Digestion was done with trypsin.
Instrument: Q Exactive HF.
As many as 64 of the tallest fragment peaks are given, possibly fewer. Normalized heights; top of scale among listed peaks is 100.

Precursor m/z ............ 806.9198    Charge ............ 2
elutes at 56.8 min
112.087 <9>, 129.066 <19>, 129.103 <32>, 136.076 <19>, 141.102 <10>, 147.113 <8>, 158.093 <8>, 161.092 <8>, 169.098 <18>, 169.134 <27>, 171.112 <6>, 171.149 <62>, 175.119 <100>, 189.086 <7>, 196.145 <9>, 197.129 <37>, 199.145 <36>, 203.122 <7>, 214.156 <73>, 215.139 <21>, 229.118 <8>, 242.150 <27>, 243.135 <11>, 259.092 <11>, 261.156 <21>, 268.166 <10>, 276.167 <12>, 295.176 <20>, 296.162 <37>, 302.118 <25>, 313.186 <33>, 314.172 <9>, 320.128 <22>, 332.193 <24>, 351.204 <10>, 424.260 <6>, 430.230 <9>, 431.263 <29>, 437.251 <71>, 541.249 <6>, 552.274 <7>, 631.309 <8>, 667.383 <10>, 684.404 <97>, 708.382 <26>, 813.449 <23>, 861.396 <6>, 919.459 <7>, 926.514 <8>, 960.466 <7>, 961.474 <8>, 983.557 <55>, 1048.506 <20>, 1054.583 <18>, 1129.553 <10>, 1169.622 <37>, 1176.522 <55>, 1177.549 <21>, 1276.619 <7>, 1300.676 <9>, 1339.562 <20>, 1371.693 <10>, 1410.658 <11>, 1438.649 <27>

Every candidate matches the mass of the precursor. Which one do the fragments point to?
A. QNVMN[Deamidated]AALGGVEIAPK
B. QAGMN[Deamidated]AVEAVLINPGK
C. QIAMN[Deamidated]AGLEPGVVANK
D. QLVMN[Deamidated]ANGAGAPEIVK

Answer: C
Looking at matched b and y ions, we get 1 for A, 1 for B, 12 for C and 3 for D.

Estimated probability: 99%
Peak labels: y1-H2O = 129.103, y1 = 147.113, a2 = 214.156, b2 = 242.150, y2 = 261.156, b3-H2O = 295.176, b3-NH3 = 296.162, b3 = 313.186, y3 = 332.193, y4 = 431.263, b5-H2O = 541.249, y7-NH3 = 667.383, y7 = 684.404, y8 = 813.449, y10 = 983.557, y11 = 1054.583, y12 = 1169.622, y14 = 1371.693